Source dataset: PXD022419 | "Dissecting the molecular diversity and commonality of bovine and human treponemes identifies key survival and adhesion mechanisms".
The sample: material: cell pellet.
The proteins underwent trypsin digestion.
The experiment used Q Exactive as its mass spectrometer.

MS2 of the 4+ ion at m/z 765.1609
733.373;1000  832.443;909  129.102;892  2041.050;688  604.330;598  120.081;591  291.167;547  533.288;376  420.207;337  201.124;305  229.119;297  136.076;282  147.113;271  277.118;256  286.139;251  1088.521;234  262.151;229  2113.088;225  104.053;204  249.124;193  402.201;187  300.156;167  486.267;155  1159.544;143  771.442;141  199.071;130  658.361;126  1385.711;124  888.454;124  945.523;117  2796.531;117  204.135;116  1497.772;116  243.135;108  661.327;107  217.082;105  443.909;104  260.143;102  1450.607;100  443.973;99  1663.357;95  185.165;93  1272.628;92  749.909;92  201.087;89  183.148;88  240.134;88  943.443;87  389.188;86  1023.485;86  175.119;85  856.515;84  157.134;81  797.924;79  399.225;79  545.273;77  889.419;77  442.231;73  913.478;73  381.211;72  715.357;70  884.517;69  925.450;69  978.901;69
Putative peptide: MKEGVILINTGRGELVDTDALVEALESGK 0.99
Explained intensity: 63%
Bond coverage: 17 of 28
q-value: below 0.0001
Protein: 4-phosphoerythronate dehydrogenase (pdxB, A0A0B7GX89)
Location: 224-252
Order not fixed by the main ion series: M1-K2, G4-V5, N9-E14, L15-D17, T18-A20
What each peak is: 733.373 -> y(7); 832.443 -> y(8); 129.102 -> y(1)-H2O; 604.330 -> y(6); 291.167 -> y(3); 533.288 -> y(5); 420.207 -> y(4); 201.124 -> int. VE-CO; 229.119 -> int. VE; 147.113 -> y(1); 286.139 -> int. EGV; 2113.088 -> b(20); 104.053 -> M immonium; 402.201 -> y(4)-H2O; 300.156 -> int. GEL; 771.442 -> b(7); 199.071 -> int. DT-H2O; 658.361 -> b(6); 945.523 -> y(9); 204.135 -> y(2); 243.135 -> int. EL; 217.082 -> int. DT; 260.143 -> b(2); 749.909 -> b(14)++; 201.087 -> int. EA; 389.188 -> b(3); 797.924 -> b(15)-NH3++; 399.225 -> int. EGVI; 545.273 -> b(5); 913.478 -> b(17)++; 715.357 -> y(7)-H2O; 884.517 -> b(8)